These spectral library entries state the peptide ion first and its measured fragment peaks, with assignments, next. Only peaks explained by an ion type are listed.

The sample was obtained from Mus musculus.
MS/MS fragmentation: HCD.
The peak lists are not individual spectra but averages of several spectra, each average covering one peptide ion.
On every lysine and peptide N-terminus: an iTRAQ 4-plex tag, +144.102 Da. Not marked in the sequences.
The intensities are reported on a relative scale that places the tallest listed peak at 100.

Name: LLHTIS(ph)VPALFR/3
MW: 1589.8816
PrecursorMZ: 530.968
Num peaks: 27
110.072 27 imm. H
120.081 15 imm. F
141.102 17 int PA-CO
145.110 6 whole tag
158.092 5 y1-NH3
169.097 20 int PA
175.119 20 y1
254.672 26 b3++
258.193 8 b1
296.191 14 b4-H2O++
302.184 12 y5++
305.160 10 y2-NH3
305.196 17 b4++
322.186 5 y2
371.278 13 b2
396.248 30 b6-H3PO4++
418.243 6 y3-NH3
435.271 13 y3
480.341 14 a3
506.308 23 y4
508.337 21 b3
586.335 9 y5-NH3
591.371 11 b4-H2O
603.361 100 y5
702.430 8 y6
771.449 18 y7-H3PO4
884.534 6 y8-H3PO4
ID confidence: 98%